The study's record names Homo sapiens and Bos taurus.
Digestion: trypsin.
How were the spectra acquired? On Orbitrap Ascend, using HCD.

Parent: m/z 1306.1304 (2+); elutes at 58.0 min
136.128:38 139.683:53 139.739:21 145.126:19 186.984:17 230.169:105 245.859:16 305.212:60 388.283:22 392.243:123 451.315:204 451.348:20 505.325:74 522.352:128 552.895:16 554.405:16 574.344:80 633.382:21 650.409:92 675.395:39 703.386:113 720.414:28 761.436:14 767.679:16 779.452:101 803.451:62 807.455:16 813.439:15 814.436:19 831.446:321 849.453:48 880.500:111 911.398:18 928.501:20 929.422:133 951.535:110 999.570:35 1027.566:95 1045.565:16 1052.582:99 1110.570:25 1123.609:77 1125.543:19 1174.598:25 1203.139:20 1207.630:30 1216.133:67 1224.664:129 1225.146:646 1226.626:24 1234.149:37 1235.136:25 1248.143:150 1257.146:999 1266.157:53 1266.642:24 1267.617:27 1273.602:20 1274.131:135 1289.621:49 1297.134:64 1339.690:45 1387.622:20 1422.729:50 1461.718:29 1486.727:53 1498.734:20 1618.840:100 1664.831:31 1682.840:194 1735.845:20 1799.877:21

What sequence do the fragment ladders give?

The precursor ion (m/z 1306.1304, charge 2+) has a neutral mass of 2610.246 Da.

y ions, from the C-terminus, starting at water plus a proton (19.018):
y1 451.315: +432.297 = K(+304.21)
y2 522.352: +71.037 = A
y3 650.409: +128.057 = Q
y4 779.452: +129.043 = E
y5 880.500: +101.048 = T
y6 951.535: +71.035 = A
y7 1052.582: +101.047 = T
y8 1123.609: +71.027 = A
y9 1224.664: +101.055 = T
y10 1339.690: +115.026 = D
y11 1486.727: +147.037 = M(+15.99)
y13 1682.840: +196.113 = possibly P + V
MH+ exceeds the last y ion by 928.41, corresponding to residues left unassigned

b-ion series, N-terminus onward, starting at 1.007 (a proton):
b1 392.243: +391.236 = S with the terminal +304.21
b2 505.325: +113.082 = L/I
b? 929.422: +424.097 = residues left unassigned
b? 1125.543: +196.121 = possibly P + V

So far the sequence reads [TMTpro]-SL[424.097 Da][196.121 Da]M[Oxidation]DTATATEQAK[TMTpro], with masses in place of the unread parts. Read L as L or I.

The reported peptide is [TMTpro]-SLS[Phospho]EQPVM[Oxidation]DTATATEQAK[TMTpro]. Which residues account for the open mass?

424.097: S[Phospho]EQ, 424.100 by calculation
196.121: PV, 196.121 by calculation
The whole peptide comes to 2610.275 Da, against 2610.246 measured.

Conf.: 0.99
Fragment ions: 1257.15 (precursor-H3PO4++), 831.45 (b5-H3PO4+), 451.32 (y1+), 1682.84 (y13+), 1274.13 (precursor-CH4SO++), 929.42 (b5+), 1224.66 (y9+), 522.35 (y2+), 392.24 (b1+), 703.39 (b4-H3PO4+), 880.50 (y5+), 951.54 (y6+), 779.45 (y4+), 1618.84 (y13-CH4SO+), 1052.58 (y7+), 1027.57 (b7-H3PO4+), 650.41 (y3+), 574.34 (b3-H3PO4+), 1123.61 (y8+), 505.33 (b2+), 1297.13 (precursor-H2O++), 305.21 (cleaved tag), 1486.73 (y11+), 1422.73 (y11-CH4SO+), 1289.62 (b9-H3PO4+), 1339.69 (y10+), 1664.83 (y13-H2O+), 1207.63 (y9-NH3+), 1461.72 (b11-H3PO4+), 1174.60 (b8-H3PO4+), 633.38 (y3-NH3+), 928.50 (b6-H3PO4+), 1125.54 (b7+), 761.44 (y4-H2O+)